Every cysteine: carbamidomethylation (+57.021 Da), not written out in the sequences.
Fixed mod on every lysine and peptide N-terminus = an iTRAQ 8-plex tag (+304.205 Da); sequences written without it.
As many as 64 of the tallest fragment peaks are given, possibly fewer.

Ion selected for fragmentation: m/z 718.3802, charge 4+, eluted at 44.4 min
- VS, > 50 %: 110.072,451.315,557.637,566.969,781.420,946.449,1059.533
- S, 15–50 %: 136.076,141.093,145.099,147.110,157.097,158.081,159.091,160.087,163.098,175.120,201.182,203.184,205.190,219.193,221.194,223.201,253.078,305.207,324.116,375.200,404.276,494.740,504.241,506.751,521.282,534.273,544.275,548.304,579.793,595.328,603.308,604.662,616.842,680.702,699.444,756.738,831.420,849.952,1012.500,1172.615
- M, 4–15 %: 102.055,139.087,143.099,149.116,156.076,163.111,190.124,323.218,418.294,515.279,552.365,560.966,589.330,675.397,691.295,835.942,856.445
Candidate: GGDKEHTLDHLLDLDVEAER
Match confidence: confident, 99%
Mods: only the fixed ones
Formula: C109[13C]14H200N34[15N]2O42
Monoisotopic mass: 2869.5031 Da
Share of listed intensity explained: 45%
Backbone bonds with an ion: 12 of 19
Protein's organism: Penaeus vannamei
Measured neutral mass: 2869.492 Da
Assigned peaks: imm E at 102.055; imm H at 110.072; y1 at 175.120; y3 at 375.200; y4 at 504.241; b9^3+ at 521.282; b3 at 534.273; b10^3+ at 566.969; y5 at 603.308; b11^3+ at 604.662; b6^2+ at 616.842; b13^3+ at 680.702; b15^3+ at 756.738; b9^2+ at 781.420; y7 at 831.420; b10^2+ at 849.952; b18^3+ at 856.445; y8 at 946.449; y9 at 1059.533; y10 at 1172.615

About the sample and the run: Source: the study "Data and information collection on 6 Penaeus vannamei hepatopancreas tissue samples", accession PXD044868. Derived from Penaeus vannamei. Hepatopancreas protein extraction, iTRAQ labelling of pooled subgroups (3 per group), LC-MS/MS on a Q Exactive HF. Conditions of this sample: material: hepatopancreas; treatment: white spot syndrome virus infection; time: 12 h post infection. Proteolysis: trypsin. MS instrument: Q Exactive HF.